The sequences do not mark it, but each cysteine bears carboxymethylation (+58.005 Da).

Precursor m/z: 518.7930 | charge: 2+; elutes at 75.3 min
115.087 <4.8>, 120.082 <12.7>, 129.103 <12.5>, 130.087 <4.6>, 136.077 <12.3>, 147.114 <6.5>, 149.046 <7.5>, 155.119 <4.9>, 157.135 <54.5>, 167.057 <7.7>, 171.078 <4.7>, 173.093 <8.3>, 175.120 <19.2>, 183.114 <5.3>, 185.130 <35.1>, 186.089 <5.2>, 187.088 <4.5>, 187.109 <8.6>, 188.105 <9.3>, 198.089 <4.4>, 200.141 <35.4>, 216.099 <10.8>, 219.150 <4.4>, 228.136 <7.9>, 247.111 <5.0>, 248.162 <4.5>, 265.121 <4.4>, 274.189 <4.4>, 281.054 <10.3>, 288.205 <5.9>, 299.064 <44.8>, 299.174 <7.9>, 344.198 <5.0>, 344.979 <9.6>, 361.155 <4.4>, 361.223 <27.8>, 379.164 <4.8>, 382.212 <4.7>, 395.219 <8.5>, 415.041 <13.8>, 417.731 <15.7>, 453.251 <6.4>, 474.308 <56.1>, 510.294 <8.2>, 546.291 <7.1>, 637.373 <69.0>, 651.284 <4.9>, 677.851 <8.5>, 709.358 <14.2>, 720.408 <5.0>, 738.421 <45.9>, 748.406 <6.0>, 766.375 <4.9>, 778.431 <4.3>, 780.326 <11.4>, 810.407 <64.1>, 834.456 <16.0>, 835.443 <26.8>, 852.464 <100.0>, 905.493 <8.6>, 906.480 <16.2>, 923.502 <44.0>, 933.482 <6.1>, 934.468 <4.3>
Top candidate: LANTYISVR
Posterior probability: 99%
Lower-ranked matches: none
PTMs: none; Precursor mass error: +0.1 ppm; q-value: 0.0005; Taxon: Homo sapiens; Neutral mass: 1035.571 Da; Cleavage: one end was not made by the enzyme; Residues whose order the peaks leave open: none
What each peak is:
115.087 <4.8> unknown, 120.082 <12.7> unknown, 129.103 <12.5> unknown, 130.087 <4.6> unknown, 136.077 <12.3> imm(Y), 147.114 <6.5> unknown, 149.046 <7.5> unknown, 155.119 <4.9> unknown, 157.135 <54.5> a2, 167.057 <7.7> unknown, 171.078 <4.7> unknown, 173.093 <8.3> unknown, 175.120 <19.2> y1, 183.114 <5.3> unknown, 185.130 <35.1> b2, 186.089 <5.2> internal-AN, 187.088 <4.5> unknown, 187.109 <8.6> internal-SV, 188.105 <9.3> internal-NT-CO, 198.089 <4.4> internal-NT-H2O, 200.141 <35.4> unknown, 216.099 <10.8> internal-NT, 219.150 <4.4> unknown, 228.136 <7.9> unknown, 247.111 <5.0> internal-TY-H2O, 248.162 <4.5> unknown, 265.121 <4.4> internal-TY, 274.189 <4.4> y2, 281.054 <10.3> unknown, 288.205 <5.9> unknown, 299.064 <44.8> unknown, 299.174 <7.9> b3, 344.198 <5.0> y3-NH3, 344.979 <9.6> unknown, 361.155 <4.4> internal-NTY-H2O, 361.223 <27.8> y3, 379.164 <4.8> internal-NTY, 382.212 <4.7> b4-H2O, 395.219 <8.5> unknown, 415.041 <13.8> unknown, 417.731 <15.7> y7-H2O++, 453.251 <6.4> y8-H2O++, 474.308 <56.1> y4, 510.294 <8.2> unknown, 546.291 <7.1> unknown, 637.373 <69.0> y5, 651.284 <4.9> unknown, 677.851 <8.5> unknown, 709.358 <14.2> unknown, 720.408 <5.0> y6-H2O, 738.421 <45.9> y6, 748.406 <6.0> unknown, 766.375 <4.9> unknown, 778.431 <4.3> unknown, 780.326 <11.4> unknown, 810.407 <64.1> unknown, 834.456 <16.0> y7-H2O, 835.443 <26.8> y7-NH3, 852.464 <100.0> y7, 905.493 <8.6> y8-H2O, 906.480 <16.2> y8-NH3, 923.502 <44.0> y8, 933.482 <6.1> unknown, 934.468 <4.3> unknown

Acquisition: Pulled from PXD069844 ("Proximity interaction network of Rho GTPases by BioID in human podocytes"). Derived from Homo sapiens. Experimental condition: material: immortalized podocytes, streptavidin pulldown; treatment: BioID bait Rac1; genotype: wild type. Proteins were digested with trypsin. The instrument in this experiment was Orbitrap Fusion.